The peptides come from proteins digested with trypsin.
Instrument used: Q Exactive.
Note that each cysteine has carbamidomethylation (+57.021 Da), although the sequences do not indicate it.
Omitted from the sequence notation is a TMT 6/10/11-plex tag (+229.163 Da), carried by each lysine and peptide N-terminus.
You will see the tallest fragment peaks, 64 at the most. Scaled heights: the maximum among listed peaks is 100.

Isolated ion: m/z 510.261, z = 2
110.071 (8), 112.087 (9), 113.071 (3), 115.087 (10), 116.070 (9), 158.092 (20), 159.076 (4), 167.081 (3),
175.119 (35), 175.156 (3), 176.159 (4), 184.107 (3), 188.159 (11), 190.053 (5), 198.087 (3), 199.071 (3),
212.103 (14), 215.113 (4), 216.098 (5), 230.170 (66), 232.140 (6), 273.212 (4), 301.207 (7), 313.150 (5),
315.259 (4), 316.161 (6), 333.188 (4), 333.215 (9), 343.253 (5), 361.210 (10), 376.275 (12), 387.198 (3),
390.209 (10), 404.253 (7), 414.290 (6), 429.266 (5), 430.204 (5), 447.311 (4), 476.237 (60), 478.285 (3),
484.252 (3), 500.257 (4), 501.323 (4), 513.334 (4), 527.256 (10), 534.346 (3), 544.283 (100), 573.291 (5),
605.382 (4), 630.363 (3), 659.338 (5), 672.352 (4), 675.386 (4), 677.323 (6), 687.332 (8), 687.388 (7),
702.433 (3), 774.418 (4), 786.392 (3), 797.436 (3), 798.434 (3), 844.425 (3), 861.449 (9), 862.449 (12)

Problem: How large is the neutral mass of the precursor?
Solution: Subtract 1.00728 from the m/z and multiply the result by 2: 1018.507 Da.

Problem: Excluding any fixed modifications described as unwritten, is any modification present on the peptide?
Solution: No, none.

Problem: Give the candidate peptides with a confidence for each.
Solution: MDPNTGR
Probability correct: 99%

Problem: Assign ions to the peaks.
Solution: 175.119 y(1) | 232.140 y(2) | 333.188 y(3) | 544.283 y(5) | 361.210 b(1) | 476.237 b(2) | 573.291 b(3) | 687.332 b(4) | 158.092 y(1)-NH3 | 215.113 y(2)-NH3 | 316.161 y(3)-NH3 | 430.204 y(4)-NH3 | 527.256 y(5)-NH3 | 333.215 a(1) | 659.338 a(4) | 159.076 int. TG | 184.107 int. PN-CO | 198.087 int. NT-H2O | 212.103 int. PN | 216.098 int. NT | 313.150 int. PNT | 112.087 immonium R-NH3 | 230.170 cleaved tag

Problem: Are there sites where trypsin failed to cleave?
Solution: None were missed.